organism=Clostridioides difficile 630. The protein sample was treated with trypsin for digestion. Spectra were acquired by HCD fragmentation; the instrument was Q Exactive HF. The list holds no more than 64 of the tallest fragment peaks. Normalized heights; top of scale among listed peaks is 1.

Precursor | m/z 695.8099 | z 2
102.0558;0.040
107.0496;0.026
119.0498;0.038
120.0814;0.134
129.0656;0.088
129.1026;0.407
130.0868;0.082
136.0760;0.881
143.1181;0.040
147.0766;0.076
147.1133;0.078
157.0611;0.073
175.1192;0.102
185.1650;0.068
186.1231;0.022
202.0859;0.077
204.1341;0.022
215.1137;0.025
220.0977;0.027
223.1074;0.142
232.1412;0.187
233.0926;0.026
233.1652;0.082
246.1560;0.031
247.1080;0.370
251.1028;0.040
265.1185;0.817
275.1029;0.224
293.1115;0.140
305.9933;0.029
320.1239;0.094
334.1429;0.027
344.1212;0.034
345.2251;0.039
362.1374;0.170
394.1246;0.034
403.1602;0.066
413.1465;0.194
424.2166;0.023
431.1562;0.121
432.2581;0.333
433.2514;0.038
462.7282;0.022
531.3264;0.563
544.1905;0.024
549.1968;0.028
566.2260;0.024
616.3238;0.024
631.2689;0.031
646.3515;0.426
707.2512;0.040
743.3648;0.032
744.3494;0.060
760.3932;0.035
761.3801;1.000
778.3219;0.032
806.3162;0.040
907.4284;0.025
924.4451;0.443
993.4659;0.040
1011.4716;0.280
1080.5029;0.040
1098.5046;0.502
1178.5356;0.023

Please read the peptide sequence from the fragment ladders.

In neutral form, the 2+ precursor at m/z 695.8099 has a mass of 1389.605 Da.

y series from the C-terminal end, starting value H2O + H+ (19.018):
y1 175.1192: +156.1014 = R
y2 232.1412: +57.0220 = G
y3 345.2251: +113.0839 = L/I
y4 432.2581: +87.0330 = S
y5 531.3264: +99.0683 = V
y6 646.3515: +115.0251 = D
y7 761.3801: +115.0286 = maybe D
y8 924.4451: +163.0650 = Y
y9 1011.4716: +87.0265 = S
y10 1098.5046: +87.0330 = S
Going from the last y ion to the whole peptide (MH+): 292.11 = a gap that may be E + Y (this step gives no order)

Combined: [292.11]SSY[115.0286]DVSLGR. These steps give only the mass of each gap. Mass does not tell L from I, so L stands for either.

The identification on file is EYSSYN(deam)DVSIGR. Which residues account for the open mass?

EY accounts for the 292.11 gap (calc. 292.106).
N(deam) accounts for the 115.0286 gap (calc. 115.027).
The peptide's calculated mass is 1389.605 Da.

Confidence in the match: high
Peak labels: {"761.38": "y7", "136.08": "imm Y", "265.12": "a2", "531.33": "y5", "1098.50": "y10", "924.45": "y8", "646.35": "y6", "432.26": "y4", "1011.47": "y9", "275.10": "b2-H2O", "232.14": "y2", "362.14": "b3-H2O", "223.11": "int. YS-CO", "293.11": "b2", "175.12": "y1", "744.35": "y7-NH3", "102.06": "a1", "251.10": "int. YS", "1080.50": "y10-H2O", "993.47": "y9-H2O", "345.23": "y3", "394.12": "int. YN(deam)D", "743.36": "y7-H2O", "233.09": "int. YS-H2O", "215.11": "y2-NH3", "462.73": "y8 2+"}